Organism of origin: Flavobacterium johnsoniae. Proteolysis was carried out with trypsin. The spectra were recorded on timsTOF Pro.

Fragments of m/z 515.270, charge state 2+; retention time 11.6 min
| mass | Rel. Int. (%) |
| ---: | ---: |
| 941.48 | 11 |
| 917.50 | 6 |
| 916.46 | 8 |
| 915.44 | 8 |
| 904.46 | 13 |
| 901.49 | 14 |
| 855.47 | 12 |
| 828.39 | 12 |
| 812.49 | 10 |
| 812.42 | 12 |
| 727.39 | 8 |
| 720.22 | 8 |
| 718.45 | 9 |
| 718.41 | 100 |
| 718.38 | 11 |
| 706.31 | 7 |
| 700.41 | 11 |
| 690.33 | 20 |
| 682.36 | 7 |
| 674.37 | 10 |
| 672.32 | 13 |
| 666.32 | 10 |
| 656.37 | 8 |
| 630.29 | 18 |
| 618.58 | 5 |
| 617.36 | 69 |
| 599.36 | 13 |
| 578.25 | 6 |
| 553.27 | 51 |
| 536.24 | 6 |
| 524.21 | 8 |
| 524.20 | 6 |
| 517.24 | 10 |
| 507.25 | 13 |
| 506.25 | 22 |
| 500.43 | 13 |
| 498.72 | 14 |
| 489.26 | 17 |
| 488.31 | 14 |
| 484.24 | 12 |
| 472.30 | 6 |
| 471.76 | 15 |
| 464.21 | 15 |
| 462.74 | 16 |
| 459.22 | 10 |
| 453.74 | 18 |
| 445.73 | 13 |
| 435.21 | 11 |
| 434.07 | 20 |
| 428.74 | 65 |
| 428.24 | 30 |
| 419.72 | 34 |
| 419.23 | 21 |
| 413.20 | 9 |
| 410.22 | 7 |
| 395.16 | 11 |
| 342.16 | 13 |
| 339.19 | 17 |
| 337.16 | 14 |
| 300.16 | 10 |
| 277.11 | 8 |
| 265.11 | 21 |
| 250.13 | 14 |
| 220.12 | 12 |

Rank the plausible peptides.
{"SSHTEVTLR": "99%"}

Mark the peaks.
395.16 [b4-H2O], 419.23 [y7-H2O^2+], 419.72 [y7-NH3^2+], 428.24 [y7^2+], 462.74 [y8-H2O^2+], 471.76 [y8^2+], 488.31 [y4], 524.21 [b5-H2O], 599.36 [y5-H2O], 617.36 [y5], 700.41 [y6-H2O], 718.41 [y6], 855.47 [y7]

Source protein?
UDP-N-acetylmuramyl pentapeptide phosphotransferase/UDP-N-acetylglucosamine-1-phosphate transferase (Fjoh_0336, A5FN51), residues 34 to 42.

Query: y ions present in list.
y4, y5, y6, y7 and y8.

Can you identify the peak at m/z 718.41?
At m/z 718.41: y6, corresponding to the last 6 residues (TEVTLR), charge 1+.